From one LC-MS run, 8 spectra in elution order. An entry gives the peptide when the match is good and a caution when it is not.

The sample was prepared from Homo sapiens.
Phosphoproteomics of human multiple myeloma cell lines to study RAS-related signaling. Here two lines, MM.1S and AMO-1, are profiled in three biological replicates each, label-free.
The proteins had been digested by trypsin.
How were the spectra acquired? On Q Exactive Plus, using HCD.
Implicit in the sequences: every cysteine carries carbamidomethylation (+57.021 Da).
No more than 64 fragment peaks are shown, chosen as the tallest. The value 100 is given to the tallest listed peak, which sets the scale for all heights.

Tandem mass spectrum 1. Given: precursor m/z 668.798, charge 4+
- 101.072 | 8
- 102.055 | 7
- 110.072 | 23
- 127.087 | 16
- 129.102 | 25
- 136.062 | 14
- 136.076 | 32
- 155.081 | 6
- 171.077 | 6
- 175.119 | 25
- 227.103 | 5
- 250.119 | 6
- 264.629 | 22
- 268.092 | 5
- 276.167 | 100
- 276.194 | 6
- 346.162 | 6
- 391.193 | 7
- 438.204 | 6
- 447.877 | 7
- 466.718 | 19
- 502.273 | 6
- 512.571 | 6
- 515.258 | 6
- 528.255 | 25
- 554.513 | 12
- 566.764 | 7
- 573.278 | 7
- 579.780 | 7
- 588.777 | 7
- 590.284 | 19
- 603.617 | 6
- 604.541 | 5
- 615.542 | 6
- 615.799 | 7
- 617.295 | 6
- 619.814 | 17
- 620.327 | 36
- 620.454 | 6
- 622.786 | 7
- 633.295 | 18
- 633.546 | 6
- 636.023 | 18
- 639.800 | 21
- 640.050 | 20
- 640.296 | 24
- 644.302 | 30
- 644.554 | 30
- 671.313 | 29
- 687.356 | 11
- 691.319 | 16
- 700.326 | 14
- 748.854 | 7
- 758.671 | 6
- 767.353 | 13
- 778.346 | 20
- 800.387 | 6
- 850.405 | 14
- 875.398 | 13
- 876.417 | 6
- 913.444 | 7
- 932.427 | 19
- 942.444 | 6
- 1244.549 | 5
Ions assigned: 175.119 = y1 +R, 276.167 = y2 +T, 391.193 = y3 +D, 528.255 = y4 +H, 264.629 = y4++, 691.319 = y5 +Y, 346.162 = y5++, 778.346 = y6 +S, 875.398 = y7 +P, 438.204 = y7++, 932.427 = y8 +G, 466.718 = y8++, 622.786 = y11++ +PSQ, 671.313 = y12++ +P, 447.877 = y12+++, 512.571 = y14+++ +HG, 588.777 = b10-H3PO4++, 617.295 = b11-H3PO4++, 850.405 = b16-H3PO4++, 942.444 = b18-H3PO4++, 644.302 = parent-H3PO4++++, 127.087 = internal-GP-CO, 155.081 = internal-GP, 101.072 = immonium Q, 102.055 = immonium E, 110.072 = immonium H, 136.076 = immonium Y, 644.554 = parent-H3PO4++++ isotope
Best hit: DTS[+79.9663]GPRKEWHGPPSQGPSYHDTR (confidence 50%) / DT[+79.9663]SGPRKEWHGPPSQGPSYHDTR (confidence 45%)
Localization is not certain.
Source protein: SAFB-like transcription modulator (SLTM, Q9NWH9)

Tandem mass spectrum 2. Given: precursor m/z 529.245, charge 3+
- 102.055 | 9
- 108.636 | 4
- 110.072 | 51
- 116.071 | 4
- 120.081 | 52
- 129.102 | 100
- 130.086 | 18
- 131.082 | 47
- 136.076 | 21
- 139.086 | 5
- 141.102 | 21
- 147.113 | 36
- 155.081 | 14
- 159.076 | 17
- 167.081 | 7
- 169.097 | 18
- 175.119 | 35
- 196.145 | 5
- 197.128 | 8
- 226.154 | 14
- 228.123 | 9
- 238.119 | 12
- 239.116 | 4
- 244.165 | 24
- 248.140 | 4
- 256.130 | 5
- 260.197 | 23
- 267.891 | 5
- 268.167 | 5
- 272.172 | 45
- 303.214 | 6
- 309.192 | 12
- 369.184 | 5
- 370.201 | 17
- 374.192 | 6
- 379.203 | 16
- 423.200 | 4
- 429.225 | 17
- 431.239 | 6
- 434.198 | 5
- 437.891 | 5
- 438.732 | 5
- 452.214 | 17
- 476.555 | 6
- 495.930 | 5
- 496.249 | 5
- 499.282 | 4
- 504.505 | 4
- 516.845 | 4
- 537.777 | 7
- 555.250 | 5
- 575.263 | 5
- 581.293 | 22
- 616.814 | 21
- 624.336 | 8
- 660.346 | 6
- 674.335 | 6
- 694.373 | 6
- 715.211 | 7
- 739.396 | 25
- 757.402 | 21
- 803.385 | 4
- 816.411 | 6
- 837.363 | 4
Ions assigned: 175.119 = y1 +R, 272.172 = y2 +P, 837.363 = y7, 476.555 = y13+++, 159.076 = b2 +SA, 256.130 = b3 +P, 452.214 = b10++, 739.396 = y7-H3PO4, 370.201 = y7-H3PO4++, 438.732 = y8-H3PO4++, 537.777 = y10-H3PO4++, 581.293 = y11-H3PO4++, 616.814 = y12-H3PO4++, 238.119 = b3-H2O, 131.082 = a2, 268.167 = internal-PGL, 423.200 = internal-SPTH, 110.072 = immonium H
Best hit: SAPASPTHPGLMS[+79.9663]PR (confidence 80%) / SAPASPT[+79.9663]HPGLMSPR (confidence 15%) / SAPAS[+79.9663]PTHPGLMSPR (confidence 5%)
Localization is not certain.
Source protein: Forkhead box protein K1 (FOXK1, P85037)

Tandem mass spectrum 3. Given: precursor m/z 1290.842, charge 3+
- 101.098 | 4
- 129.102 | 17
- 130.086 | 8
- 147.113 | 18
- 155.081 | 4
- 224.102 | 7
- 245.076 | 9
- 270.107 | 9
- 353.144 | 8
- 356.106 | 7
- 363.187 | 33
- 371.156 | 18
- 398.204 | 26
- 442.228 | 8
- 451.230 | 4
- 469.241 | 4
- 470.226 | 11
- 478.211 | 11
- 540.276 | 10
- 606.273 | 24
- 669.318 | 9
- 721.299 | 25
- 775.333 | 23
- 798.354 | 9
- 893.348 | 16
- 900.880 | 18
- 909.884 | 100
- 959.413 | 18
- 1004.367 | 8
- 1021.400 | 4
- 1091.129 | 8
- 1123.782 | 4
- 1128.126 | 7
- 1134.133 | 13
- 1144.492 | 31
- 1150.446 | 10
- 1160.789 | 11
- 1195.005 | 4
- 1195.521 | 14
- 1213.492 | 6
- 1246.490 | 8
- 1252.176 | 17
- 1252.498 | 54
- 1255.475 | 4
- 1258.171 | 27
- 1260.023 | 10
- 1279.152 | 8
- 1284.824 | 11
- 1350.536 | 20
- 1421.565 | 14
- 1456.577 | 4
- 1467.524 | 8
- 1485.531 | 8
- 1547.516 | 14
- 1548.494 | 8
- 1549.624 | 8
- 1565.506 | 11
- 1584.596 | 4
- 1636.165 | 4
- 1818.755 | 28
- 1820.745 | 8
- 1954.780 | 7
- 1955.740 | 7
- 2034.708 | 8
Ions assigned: 147.113 = y1 +K, 363.187 = y3 +SE, 478.211 = y4 +D, 606.273 = y5 +Q, 721.299 = y6 +D, 893.348 = y8 +GD, 1021.400 = y9 +Q, 1150.446 = y10 +E, 1350.536 = y12 +AE, 1421.565 = y13 +A, 775.333 = y14++ +K, 1818.755 = y17 +PGD, 909.884 = y17++, 959.413 = y18++ +V, 1144.492 = y22++, 1195.005 = y23++ +T, 1636.165 = y30++, 129.102 = y1-H2O, 130.086 = y1-NH3, 900.880 = y17-H2O++, 356.106 = b3-H2O, 1255.475 = b11-H3PO4, 1954.780 = b18-H3PO4, 1258.171 = parent-H3PO4+++, 155.081 = internal-PG, 245.076 = internal-ED, 270.107 = internal-PGD, 371.156 = internal-PGSE, 398.204 = internal-PGDK, 469.241 = internal-PGDKA, 470.226 = internal-PGSEV, 540.276 = internal-PGDKAA
Best hit: EEDEPEERS[+79.9663]GDETPGSEVPGDKAAEEQGDDQDSEK (confidence 75%) / EEDEPEERSGDET[+79.9663]PGSEVPGDKAAEEQGDDQDSEK (confidence 20%)
Localization is not certain.
Source protein: Heterogeneous nuclear ribonucleoprotein U-like protein 2 (HNRNPUL2, Q1KMD3)

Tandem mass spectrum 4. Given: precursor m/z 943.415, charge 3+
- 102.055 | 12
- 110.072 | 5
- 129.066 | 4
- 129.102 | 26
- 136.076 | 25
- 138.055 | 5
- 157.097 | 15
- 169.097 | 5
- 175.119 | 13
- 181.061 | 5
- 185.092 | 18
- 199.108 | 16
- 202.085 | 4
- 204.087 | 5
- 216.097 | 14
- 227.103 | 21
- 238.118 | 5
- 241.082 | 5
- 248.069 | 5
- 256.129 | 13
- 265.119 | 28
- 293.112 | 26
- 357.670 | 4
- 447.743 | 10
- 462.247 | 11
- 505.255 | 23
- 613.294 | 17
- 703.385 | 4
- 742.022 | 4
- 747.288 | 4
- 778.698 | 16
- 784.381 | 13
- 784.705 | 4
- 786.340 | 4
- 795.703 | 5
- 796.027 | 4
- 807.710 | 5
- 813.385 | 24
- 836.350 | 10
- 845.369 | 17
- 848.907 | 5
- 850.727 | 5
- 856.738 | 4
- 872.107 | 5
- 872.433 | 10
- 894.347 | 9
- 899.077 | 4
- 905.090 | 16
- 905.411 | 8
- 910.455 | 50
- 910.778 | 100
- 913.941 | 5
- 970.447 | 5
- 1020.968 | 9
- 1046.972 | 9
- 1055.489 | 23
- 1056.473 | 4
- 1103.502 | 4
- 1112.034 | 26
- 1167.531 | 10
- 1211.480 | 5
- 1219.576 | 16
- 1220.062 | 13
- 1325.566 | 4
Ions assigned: 175.119 = y1 +R, 447.743 = y7++, 505.255 = y8++ +D, 613.294 = y10++ +TD, 784.381 = y13++ +KVD, 848.907 = y14++ +E, 970.447 = y16++ +NE, 1020.968 = y17++ +T, 293.112 = b2 +YE, 1055.489 = y18-H3PO4++, 1112.034 = y19-H3PO4++, 1219.576 = y21-H3PO4++, 905.411 = b8-H3PO4, 265.119 = a2, 102.055 = immonium E, 136.076 = immonium Y
Best hit: YESQLS[+79.9663]TNEEKVDTDDRTEGYLR (confidence 95%)
Source protein: Zinc transporter ZIP6 (SLC39A6, Q13433) | Order not shown by the fragments: Y1-E2, S3-S6, N8-E9, K11-D13, T14-D15, R17-L22

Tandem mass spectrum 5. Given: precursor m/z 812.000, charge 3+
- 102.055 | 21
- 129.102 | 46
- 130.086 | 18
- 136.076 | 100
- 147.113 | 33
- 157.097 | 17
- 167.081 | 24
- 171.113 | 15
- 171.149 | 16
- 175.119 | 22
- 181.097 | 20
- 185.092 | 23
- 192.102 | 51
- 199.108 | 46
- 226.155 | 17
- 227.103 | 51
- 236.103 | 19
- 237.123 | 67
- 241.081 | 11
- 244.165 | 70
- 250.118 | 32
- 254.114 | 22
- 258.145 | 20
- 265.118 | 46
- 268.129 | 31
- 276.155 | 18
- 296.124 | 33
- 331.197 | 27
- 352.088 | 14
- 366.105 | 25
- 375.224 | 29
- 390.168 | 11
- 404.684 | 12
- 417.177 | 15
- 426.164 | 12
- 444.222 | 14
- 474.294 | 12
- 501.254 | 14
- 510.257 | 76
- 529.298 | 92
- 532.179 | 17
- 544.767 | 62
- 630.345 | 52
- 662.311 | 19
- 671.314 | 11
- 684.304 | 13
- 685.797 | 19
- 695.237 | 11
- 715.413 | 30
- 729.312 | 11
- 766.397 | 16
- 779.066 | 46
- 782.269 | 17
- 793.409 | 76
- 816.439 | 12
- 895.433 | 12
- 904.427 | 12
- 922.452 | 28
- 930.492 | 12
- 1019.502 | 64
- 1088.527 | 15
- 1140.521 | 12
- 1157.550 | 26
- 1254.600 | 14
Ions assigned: 147.113 = y1 +K, 244.165 = y2 +P, 331.197 = y3 +S, 529.298 = y5 +PT, 630.345 = y6 +T, 793.409 = y7 +Y, 922.452 = y8 +E, 1019.502 = y9 +P, 510.257 = y9++, 685.797 = y12++ +PSS[+79.9663], 729.312 = y13++ +S, 265.118 = b2 +YT, 129.102 = y1-H2O, 130.086 = y1-NH3, 226.155 = y2-H2O, 157.097 = y3-H2O++, 501.254 = y9-H2O++, 1088.527 = y10-H3PO4, 544.767 = y10-H3PO4++, 237.123 = a2, 167.081 = internal-PS-H2O, 171.113 = internal-TP-CO, 181.097 = internal-TP-H2O, 185.092 = internal-PS, 199.108 = internal-TP, 227.103 = internal-PE, 352.088 = internal-S[+79.9663]PS, 366.105 = internal-PTS[+79.9663], 390.168 = internal-PEY, 102.055 = immonium E, 136.076 = immonium Y
Best hit: YTPTS[+79.9663]PSYSPSS[+79.9663]PEYTPTSPK (confidence 50%) / YTPTSPS[+79.9663]YSPSS[+79.9663]PEYTPTSPK (confidence 20%) / YTPTSPSYS[+79.9663]PSS[+79.9663]PEYTPTSPK (confidence 15%) / YTPT[+79.9663]SPSYSPSS[+79.9663]PEYTPTSPK (confidence 5%)
Localization is not certain.
Source protein: DNA-directed RNA polymerase II subunit RPB1 (POLR2A, P24928)

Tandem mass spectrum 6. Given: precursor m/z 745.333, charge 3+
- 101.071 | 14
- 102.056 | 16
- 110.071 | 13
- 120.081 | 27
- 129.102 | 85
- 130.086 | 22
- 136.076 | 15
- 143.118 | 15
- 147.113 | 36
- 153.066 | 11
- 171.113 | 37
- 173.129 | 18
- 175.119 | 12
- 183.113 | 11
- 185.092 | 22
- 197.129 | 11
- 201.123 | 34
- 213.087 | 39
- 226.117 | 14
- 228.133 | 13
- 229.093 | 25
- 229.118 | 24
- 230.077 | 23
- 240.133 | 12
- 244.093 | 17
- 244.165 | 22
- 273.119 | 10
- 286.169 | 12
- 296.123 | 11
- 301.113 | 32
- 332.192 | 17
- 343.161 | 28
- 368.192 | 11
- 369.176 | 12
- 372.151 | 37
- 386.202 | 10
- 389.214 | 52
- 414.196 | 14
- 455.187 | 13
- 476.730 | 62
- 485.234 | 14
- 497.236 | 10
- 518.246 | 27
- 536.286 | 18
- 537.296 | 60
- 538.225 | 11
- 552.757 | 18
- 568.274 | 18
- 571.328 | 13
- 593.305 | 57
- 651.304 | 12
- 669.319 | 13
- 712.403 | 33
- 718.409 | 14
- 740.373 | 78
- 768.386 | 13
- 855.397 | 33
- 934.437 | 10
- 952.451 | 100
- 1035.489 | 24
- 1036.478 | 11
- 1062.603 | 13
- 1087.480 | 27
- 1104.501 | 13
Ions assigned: 147.113 = y1 +K, 332.192 = y3 +GQ, 389.214 = y4 +G, 536.286 = y5 +F, 593.305 = y6 +G, 740.373 = y7 +F, 855.397 = y8 +D, 952.451 = y9 +P, 476.730 = y9++, 171.113 = b2 +IG, 228.133 = b3 +G, 343.161 = b4 +D, 414.196 = b5 +A, 485.234 = b6 +A, 129.102 = y1-H2O, 130.086 = y1-NH3, 934.437 = y9-H2O, 1035.489 = y10-H3PO4, 518.246 = y10-H3PO4++, 568.274 = b7-H2O, 669.319 = b8-H2O, 768.386 = b9-H2O, 143.118 = a2, 386.202 = a5, 173.129 = internal-TV-CO, 183.113 = internal-TV-H2O, 185.092 = internal-PD-CO, 201.123 = internal-TV, 213.087 = internal-PD, 229.093 = internal-NN, 230.077 = internal-GGD, 244.093 = internal-GDA, 301.113 = internal-GGDA, 101.071 = immonium Q, 120.081 = immonium F
Best hit: IGGDAATTVNNST[+79.9663]PDFGFGGQK (confidence 85%) / IGGDAATTVNNS[+79.9663]TPDFGFGGQK (confidence 10%)
Localization is not certain.
Source protein: Far upstream element-binding protein 2 (KHSRP, Q92945) | Order not shown by the fragments: I1-G2, T7-T13, G20-Q21

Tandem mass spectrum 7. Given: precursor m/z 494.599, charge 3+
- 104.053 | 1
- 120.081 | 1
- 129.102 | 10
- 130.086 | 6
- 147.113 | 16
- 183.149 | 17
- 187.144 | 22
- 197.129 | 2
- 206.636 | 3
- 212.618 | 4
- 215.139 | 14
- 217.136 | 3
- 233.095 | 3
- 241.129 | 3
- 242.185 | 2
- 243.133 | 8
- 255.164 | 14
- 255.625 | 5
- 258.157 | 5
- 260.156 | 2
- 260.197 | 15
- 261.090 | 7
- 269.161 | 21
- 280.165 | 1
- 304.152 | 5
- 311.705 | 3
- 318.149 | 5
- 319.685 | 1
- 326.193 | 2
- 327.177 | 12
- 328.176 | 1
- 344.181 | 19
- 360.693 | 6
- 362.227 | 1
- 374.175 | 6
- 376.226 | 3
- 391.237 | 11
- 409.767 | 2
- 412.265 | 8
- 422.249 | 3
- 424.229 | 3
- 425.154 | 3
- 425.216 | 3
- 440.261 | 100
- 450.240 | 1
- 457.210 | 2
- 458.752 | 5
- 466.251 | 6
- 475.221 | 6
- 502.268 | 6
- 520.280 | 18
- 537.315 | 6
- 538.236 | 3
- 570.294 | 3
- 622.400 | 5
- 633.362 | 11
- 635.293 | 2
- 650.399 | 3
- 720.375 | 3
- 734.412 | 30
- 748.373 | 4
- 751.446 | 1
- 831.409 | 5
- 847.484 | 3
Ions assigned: 147.113 = y1 +K, 260.197 = y2 +L, 391.237 = y3 +M, 520.280 = y4 +E, 633.362 = y5 +I, 734.412 = y6 +T, 258.157 = b2 +TR, 425.154 = b3 +S[+79.9663], 538.236 = b4 +L, 635.293 = b5 +P, 318.149 = b5++, 748.373 = b6 +I, 425.216 = b7++ +T, 129.102 = y1-H2O, 130.086 = y1-NH3, 242.185 = y2-H2O, 502.268 = y4-H2O, 241.129 = b2-NH3, 327.177 = b3-H3PO4, 440.261 = b4-H3PO4, 537.315 = b5-H3PO4, 269.161 = b5-H3PO4++, 650.399 = b6-H3PO4, 751.446 = b7-H3PO4, 831.409 = b7-H2O, 376.226 = b7-H3PO4++, 720.375 = a6, 187.144 = internal-IT-CO, 197.129 = internal-IT-H2O, 215.139 = internal-IT, 233.095 = internal-EM-CO, 243.133 = internal-IE, 261.090 = internal-EM, 344.181 = internal-TIE, 374.175 = internal-IEM, 475.221 = internal-TIEM, 104.053 = immonium M
Best hit: TRS[+79.9663]LPITIEMLK (confidence 98%)
Source protein: Phosphatase and actin regulator 4 (PHACTR4, Q8IZ21) | Order not shown by the fragments: T1-R2

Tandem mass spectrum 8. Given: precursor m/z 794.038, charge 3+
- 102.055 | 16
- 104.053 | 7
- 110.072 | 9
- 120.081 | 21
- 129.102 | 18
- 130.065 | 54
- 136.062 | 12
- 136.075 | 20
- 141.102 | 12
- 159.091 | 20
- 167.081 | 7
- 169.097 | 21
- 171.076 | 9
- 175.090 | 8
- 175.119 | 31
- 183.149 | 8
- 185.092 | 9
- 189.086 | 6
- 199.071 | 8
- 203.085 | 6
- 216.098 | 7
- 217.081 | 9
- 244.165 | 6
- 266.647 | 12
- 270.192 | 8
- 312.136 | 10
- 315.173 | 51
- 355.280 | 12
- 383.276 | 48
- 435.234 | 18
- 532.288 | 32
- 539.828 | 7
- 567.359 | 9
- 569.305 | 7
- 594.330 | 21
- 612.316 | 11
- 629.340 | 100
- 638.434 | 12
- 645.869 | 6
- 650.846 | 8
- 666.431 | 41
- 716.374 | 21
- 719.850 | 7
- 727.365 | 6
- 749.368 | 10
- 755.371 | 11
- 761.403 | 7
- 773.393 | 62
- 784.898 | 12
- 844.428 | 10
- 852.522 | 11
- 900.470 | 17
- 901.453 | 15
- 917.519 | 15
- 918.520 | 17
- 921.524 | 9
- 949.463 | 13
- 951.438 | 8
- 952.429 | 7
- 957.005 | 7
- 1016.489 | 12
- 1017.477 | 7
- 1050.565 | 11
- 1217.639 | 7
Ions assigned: 175.119 = y1 +R, 435.234 = y3 +PY, 532.288 = y4 +P, 266.647 = y4++, 629.340 = y5 +P, 315.173 = y5++, 716.374 = y6 +S, 773.393 = y7 +G, 844.428 = y8 +A, 901.453 = y9 +G, 1016.489 = y10 +D, 270.192 = b2 +RL, 383.276 = b3 +L, 567.359 = b5 +PS, 666.431 = b6 +V, 612.316 = y5-NH3, 921.524 = b8-H3PO4, 1050.565 = b9-H3PO4, 569.305 = b10-H3PO4++, 719.850 = b13-H3PO4++, 355.280 = a3, 638.434 = a6, 167.081 = internal-PS-H2O, 185.092 = internal-PS, 189.086 = internal-ES-CO, 199.071 = internal-ES-H2O, 216.098 = internal-AGS, 217.081 = internal-ES, 102.055 = immonium E, 136.075 = immonium Y, 159.091 = immonium W
Best hit: RLLPSVWS[+79.9663]ESEDGAGSPPPYR (confidence 85%) / RLLPSVWSES[+79.9663]EDGAGSPPPYR (confidence 15%)
Localization is not certain.
Source protein: Methyl-CpG-binding domain protein 1 (MBD1, Q9UIS9) | Order not shown by the fragments: R1-L2, P4-S5, W7-E11, P19-Y20